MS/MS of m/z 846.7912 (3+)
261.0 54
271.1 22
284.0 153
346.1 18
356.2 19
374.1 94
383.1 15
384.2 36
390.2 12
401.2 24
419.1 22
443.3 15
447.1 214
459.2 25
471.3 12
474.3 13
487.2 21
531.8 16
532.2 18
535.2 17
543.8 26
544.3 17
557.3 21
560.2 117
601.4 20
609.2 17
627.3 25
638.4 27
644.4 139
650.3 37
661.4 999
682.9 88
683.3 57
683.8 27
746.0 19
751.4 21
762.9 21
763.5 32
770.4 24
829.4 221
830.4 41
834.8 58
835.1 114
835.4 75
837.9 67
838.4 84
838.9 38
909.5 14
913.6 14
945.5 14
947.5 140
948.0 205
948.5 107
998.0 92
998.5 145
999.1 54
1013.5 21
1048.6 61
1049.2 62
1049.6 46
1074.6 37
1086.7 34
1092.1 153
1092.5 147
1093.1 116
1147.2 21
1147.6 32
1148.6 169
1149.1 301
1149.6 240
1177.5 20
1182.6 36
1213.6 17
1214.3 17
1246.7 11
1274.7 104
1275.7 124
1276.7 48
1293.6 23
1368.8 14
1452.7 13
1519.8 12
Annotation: y(21)++ 1149.1, y(17)++ 948.0, y(20)++ 1092.1, y(18)++ 998.5, y(19)++ 1048.6, y(6)+ 650.3, b(22)++ 1182.6, y(10)+ 1086.7, y(7)+ 763.5, y(10)++ 543.8, b(21)++ 1147.2, b(13)+ 1452.7
Proposed sequence: IEISTTPYEHPIAPLLLDFAAAR [0.90]
Chemical formula: C118H184N28O34
Calculated mass: 2537.3530 Da
Explained intensity: 18%
Cleavages seen: 10 of 22
Residues the ladder does not order: I1-E2, P7-A13, P14-L16, D18-A21

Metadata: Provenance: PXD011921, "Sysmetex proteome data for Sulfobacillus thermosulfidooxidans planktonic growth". Experimental condition: organism: Sulfobacillus thermosulfidooxidans; strain: DSM 9293; genome: GCF_900176145.1; material: planktonic cells. The protease used was trypsin. The instrument used was LTQ Orbitrap Elite. Fragments were measured at unit resolution, so match them within 0.5 m/z.